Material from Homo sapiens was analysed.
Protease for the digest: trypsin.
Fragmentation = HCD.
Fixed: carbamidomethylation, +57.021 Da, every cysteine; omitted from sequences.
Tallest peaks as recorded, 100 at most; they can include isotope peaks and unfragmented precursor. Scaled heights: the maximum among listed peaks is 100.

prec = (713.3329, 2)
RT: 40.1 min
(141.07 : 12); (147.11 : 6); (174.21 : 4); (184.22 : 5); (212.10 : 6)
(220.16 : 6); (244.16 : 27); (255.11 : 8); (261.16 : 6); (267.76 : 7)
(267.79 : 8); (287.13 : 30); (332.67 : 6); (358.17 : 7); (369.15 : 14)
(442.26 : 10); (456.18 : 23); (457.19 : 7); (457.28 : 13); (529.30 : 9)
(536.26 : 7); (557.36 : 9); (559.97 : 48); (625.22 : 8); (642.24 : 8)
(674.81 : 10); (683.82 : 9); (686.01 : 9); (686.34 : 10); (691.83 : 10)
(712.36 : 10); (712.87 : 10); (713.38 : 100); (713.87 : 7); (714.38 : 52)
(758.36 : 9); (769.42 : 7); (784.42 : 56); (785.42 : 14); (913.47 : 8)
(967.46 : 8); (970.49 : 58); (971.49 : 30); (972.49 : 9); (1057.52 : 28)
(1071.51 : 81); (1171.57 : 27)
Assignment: (carb)-PNNSGEAPSSPTPK [secure]
Chemical formula: C58H92N18O24
Calculated monoisotopic mass: 1424.6532 Da
Matched intensity: 42%
Bonds covered: 10 of 13
Species: Homo sapiens
Residues the ladder does not order: A7-S9, P11-T12
Peak identities:
m/z 141.07: b1
m/z 147.11: y1
m/z 244.16: y2
m/z 255.11: b2
m/z 369.15: b3
m/z 442.26: y4
m/z 456.18: b4
m/z 457.19: b4 iso1
m/z 529.30: y5
m/z 625.22: b6-NH3
m/z 642.24: b6
m/z 784.42: y8
m/z 785.42: y8 iso1
m/z 913.47: y9
m/z 970.49: y10
m/z 971.49: y10 iso1
m/z 972.49: y10 iso2
m/z 1057.52: y11
m/z 1171.57: y12